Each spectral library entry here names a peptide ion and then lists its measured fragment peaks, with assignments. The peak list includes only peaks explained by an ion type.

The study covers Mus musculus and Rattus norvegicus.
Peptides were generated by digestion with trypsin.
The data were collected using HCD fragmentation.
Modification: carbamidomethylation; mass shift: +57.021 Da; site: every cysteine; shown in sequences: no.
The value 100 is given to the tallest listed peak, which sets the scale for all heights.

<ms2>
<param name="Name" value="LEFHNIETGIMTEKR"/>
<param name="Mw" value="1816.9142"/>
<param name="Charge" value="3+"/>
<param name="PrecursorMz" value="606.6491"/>
<moz>102.056 104.054 110.072 120.081 175.120 215.140 243.134 252.109 257.140 267.157 285.134 303.215 323.665 332.676 389.219 417.730 432.258 494.234 499.268 512.258 521.255 527.271 533.307 613.313 624.288 641.307 646.335 647.325 664.347 714.870 726.394 737.376 754.386 777.428 834.452 883.429 935.498 1023.488 1024.486 1041.507 1064.543 1154.572 1291.679</moz>
<int>13 16 24 15 39 24 21 7 5 6 17 36 4 19 6 5 12 5 4 8 5 7 63 6 4 28 13 6 100 5 4 5 19 14 27 11 24 11 11 20 13 7 5</int>
<label>"Imm-E" "Imm-M" "Imm-H" "Imm-F" "y1" "a2" "b2" "int(HN)" "int(FH-CO)" "y4^2" "int(FH)" "y2" "y5-H2O^2" "y5^2" "y6^2" "y7^2" "y3" "int(HNIE)" "a4" "b9-H2O^2" "b9^2" "b4" "y4" "a5" "b5-NH3" "b5" "y11^2" "y5-NH3" "y5" "y12^2" "a6" "b6-NH3" "b6" "y6" "y7" "b7" "y8" "b9-H2O" "b9-NH3" "b9" "y9" "b10" "y11"</label>
</ms2>
Match confidence: 99%

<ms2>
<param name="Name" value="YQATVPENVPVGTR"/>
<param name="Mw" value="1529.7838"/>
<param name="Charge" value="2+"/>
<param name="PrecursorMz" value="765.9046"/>
<moz>101.072 136.076 173.093 175.120 200.104 254.151 264.137 275.104 292.130 333.191 341.147 363.167 440.216 446.205 464.215 484.764 512.286 529.313 535.290 545.274 563.283 628.387 742.430 871.458 951.496 968.519 1067.589 1168.639 1239.677</moz>
<int>3 29 2 5 2 6 2 6 31 2 2 8 3 13 4 3 2 11 2 5 2 1 5 2 3 100 10 8 14</int>
<label>"Imm-Q" "Imm-Y" "int(AT)" "y1" "int(QA)" "int(PVG)" "a2" "b2-NH3" "b2" "y3" "int(PEN)" "b3" "int(VPEN)" "b4-H2O" "b4" "y9^2" "y5-NH3" "y5" "a5" "b5-H2O" "b5" "y6" "y7" "y8" "y9-NH3" "y9" "y10" "y11" "y12"</label>
</ms2>
Match confidence: 99%

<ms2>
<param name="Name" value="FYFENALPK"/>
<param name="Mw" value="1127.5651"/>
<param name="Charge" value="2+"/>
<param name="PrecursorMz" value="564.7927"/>
<moz>102.056 120.082 129.103 130.087 136.076 147.114 158.093 183.150 186.088 211.146 226.156 244.094 244.167 249.125 277.119 283.145 297.121 299.174 311.141 315.131 357.251 391.161 428.218 462.200 542.331 653.365 671.380 801.418 818.443 981.508</moz>
<int>3 100 13 6 80 10 2 1 4 2 8 2 40 2 6 65 3 5 12 7 5 9 3 20 6 2 9 1 25 6</int>
<label>"Imm-E" "Imm-F" "y1-H2O" "y1-NH3" "Imm-Y" "y1" "int(NA-CO)" "int(LP-CO)" "int(NA)" "int(LP)" "y2-H2O" "int(EN)" "y2" "int(FE-CO)" "int(FE)" "a2" "int(ENA-H2O)" "int(NAL)" "b2" "int(ENA)" "y3" "int(FEN)" "int(ENAL)" "int(FENA)" "y5" "y6-H2O" "y6" "y7-NH3" "y7" "y8"</label>
</ms2>
Match confidence: 99%

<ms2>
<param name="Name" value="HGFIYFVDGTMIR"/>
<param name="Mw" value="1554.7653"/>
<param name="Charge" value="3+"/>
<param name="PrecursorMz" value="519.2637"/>
<moz>104.054 110.072 120.081 136.076 158.093 175.120 187.108 195.089 215.104 256.094 271.178 274.105 283.146 288.205 311.140 318.184 324.147 342.157 402.218 405.144 419.246 427.245 455.242 559.304 577.315 590.310 618.306 674.330 692.341 737.379 747.363 765.375 773.401 791.413 938.487</moz>
<int>2 12 100 34 3 17 2 14 3 3 7 5 2 5 2 3 10 21 4 2 8 8 34 8 50 14 44 12 64 11 3 26 5 17 5</int>
<label>"Imm-M" "Imm-H" "Imm-F" "Imm-Y" "y1-NH3" "y1" "int(VD-CO)" "b2" "int(VD)" "int(DGT-H2O)" "y2-NH3" "int(DGT)" "int(YF-CO)" "y2" "int(YF)" "int(GFI)" "b3-H2O" "b3" "y3-NH3" "int(DGTM)" "y3" "a4" "b4" "y5-H2O" "y5" "a5" "b5" "y6-H2O" "y6" "a6" "b6-H2O" "b6" "y7-H2O" "y7" "y8"</label>
</ms2>
Match confidence: 99%